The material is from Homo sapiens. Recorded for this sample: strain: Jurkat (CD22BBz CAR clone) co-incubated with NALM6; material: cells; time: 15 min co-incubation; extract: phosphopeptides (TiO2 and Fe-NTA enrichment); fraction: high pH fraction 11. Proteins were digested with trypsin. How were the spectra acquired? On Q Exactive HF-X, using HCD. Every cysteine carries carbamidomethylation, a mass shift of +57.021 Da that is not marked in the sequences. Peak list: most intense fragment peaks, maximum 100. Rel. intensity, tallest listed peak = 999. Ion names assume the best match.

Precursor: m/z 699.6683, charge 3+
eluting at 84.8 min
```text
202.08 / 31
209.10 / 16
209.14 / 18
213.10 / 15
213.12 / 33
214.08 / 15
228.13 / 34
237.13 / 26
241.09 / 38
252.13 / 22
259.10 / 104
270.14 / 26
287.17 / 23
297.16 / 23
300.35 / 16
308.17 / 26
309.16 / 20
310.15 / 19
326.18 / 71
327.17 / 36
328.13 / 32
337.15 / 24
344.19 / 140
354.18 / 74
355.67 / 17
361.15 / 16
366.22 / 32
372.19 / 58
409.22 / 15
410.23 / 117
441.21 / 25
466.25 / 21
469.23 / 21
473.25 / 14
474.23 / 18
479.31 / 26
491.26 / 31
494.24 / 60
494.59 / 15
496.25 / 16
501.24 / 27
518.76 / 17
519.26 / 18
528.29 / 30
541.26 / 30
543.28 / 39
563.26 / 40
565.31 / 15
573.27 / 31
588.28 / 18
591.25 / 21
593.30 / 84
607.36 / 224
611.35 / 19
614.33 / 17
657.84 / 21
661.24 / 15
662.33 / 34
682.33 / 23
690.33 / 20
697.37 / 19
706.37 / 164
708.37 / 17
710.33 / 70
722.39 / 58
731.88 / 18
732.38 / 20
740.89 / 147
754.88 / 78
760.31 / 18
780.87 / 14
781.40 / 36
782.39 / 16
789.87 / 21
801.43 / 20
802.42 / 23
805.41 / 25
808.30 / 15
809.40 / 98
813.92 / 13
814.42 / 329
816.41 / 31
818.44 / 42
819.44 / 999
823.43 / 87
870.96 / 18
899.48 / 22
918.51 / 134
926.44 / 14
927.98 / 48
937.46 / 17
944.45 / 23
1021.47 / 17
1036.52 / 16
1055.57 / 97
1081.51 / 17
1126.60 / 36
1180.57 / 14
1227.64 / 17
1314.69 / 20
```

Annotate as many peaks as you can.
y3 +GQR[Label:13C(6)]	366.22
y4 +L	479.31
y6 +GA	607.36
y7 +D	722.39
y8 +P	819.44
y8 2+	410.23
y9 +V	918.51
y10 +H	1055.57
y10 2+	528.29
y11 +A	1126.60
y12 2+ +T	614.33
y13 +S	1314.69
y13 2+	657.84
y14 2+ +P	706.37
y15 2+ +S[Phospho]	789.87
b3 +GSG	202.08
b4 +G	259.10
b5 +L	372.19
b6 +F	519.26
y8-H2O	801.43
y8-NH3	802.42
y14-H2O 2+	697.37
y15-H3PO4 2+	740.89
y15-H2O 2+	780.87
y16-H3PO4 2+	814.42
y17-H3PO4 2+	870.96
y18-H3PO4 2+	899.48
y19-H3PO4 2+	927.98
b4-H2O	241.09
b5-H2O	354.18
b6-H2O	501.24
b7-H3PO4	588.28
b11-H3PO4	944.45
b12-H3PO4	1081.51
b12-H3PO4 2+	541.26
b13-H3PO4	1180.57
a5	344.19
a6	491.26
AH internal	209.10
HV-CO internal	209.14
GGL internal	228.13
HV internal	237.13
AHV internal	308.17
TAH internal	310.15
TAHV internal	409.22
PSTAH internal	494.24
PSTAHV internal	593.30

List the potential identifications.
GSGGLFS[Phospho]PSTAHVPDGALGQR[Label:13C(6)]
Match probability: 0.99

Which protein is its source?
182 kDa tankyrase-1-binding protein (TNKS1BP1, Q9C0C2), residues 1023 to 1043.